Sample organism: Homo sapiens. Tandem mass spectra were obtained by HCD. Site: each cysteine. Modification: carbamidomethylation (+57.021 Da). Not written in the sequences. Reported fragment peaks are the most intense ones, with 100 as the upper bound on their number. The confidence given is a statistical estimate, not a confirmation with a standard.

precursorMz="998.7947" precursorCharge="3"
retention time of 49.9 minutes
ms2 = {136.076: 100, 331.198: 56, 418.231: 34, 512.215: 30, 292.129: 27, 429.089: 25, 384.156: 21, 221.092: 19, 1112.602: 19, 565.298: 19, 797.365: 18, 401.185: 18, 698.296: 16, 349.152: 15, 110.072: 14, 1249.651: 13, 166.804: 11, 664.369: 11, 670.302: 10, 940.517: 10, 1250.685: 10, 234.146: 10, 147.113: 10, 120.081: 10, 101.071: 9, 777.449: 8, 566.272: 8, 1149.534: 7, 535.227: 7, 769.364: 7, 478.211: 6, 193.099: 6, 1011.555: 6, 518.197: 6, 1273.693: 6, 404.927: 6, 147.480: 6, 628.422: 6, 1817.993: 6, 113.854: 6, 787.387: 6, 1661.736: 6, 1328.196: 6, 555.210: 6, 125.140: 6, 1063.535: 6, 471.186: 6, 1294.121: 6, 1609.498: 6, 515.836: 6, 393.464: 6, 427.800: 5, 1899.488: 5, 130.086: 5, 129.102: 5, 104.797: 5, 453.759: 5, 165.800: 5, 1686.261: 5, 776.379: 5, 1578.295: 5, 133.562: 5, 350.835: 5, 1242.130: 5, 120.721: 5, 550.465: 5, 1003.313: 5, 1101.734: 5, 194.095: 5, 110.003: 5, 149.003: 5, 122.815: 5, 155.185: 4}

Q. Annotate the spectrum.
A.
| m/z | ion |
|---|---|
| 136.076 | immonium Y |
| 331.198 | y3 |
| 418.231 | y4 |
| 512.215 | b4 |
| 292.129 | int YQ |
| 384.156 | b3 |
| 221.092 | b2 |
| 1112.602 | y10 |
| 565.298 | y5 |
| 797.365 | b6 |
| 698.296 | b5 |
| 349.152 | int GYQ |
| 110.072 | immonium H |
| 1249.651 | y11 |
| 664.369 | y6 |
| 670.302 | a5 |
| 940.517 | y8 |
| 234.146 | y2 |
| 147.113 | y1 |
| 120.081 | immonium F |
| 101.071 | immonium Q |
| 777.449 | y7 |
| 535.227 | int GYQW |
| 769.364 | a6 |
| 478.211 | int YQW |
| 193.099 | a2 |
| 1011.555 | y9 |
| 130.086 | y1-NH3 |
| 129.102 | y1-H2O |

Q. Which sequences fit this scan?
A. YGYQWVSEEHEEAHHTAYLVFSPSK (0.99)